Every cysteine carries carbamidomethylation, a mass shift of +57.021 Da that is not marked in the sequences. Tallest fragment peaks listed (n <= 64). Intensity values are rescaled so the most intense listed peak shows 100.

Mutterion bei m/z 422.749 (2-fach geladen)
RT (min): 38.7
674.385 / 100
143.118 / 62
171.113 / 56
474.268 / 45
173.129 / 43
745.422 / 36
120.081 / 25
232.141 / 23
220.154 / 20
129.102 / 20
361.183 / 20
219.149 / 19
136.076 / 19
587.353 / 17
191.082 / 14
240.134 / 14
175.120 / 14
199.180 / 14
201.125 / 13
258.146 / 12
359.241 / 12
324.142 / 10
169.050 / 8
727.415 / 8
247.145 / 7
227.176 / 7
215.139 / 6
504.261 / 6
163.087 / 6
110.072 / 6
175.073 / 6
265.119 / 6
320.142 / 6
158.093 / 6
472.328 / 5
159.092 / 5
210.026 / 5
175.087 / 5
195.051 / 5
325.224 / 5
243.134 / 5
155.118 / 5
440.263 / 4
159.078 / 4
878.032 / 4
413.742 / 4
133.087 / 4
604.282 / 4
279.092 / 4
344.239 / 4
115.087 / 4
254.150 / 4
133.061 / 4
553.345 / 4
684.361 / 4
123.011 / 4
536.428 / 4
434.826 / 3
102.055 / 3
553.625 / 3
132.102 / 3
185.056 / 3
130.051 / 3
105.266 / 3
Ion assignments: 175.120 is y1, 232.141 is y2, 361.183 is y3, 474.268 is y4, 587.353 is y5, 674.385 is y6, 745.422 is y7, 171.113 is b2, 258.146 is b3, 158.093 is y1-NH3, 727.415 is y7-H2O, 240.134 is b3-H2O, 143.118 is a2, 413.742 is precursor-H2O++, 159.078 is internal AS, 173.129 is internal SL-CO, 199.180 is internal LL-CO, 201.125 is internal SL, 215.139 is internal LE-CO, 227.176 is internal LL, 243.134 is internal LE, 102.055 is Imm-E
Call: VASLLEGR
Estimated probability: 99%
Modifications: none; Molecular formula: C36H65N11O12; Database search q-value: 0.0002; Measured neutral mass: 843.483 Da; Residues whose order the peaks leave open: none

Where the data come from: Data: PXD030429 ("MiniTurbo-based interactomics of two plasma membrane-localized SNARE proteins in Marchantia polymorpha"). This one is from Marchantia polymorpha. Enzyme used for proteolysis: trypsin. Tandem mass spectra were obtained on Q Exactive by means of HCD fragmentation.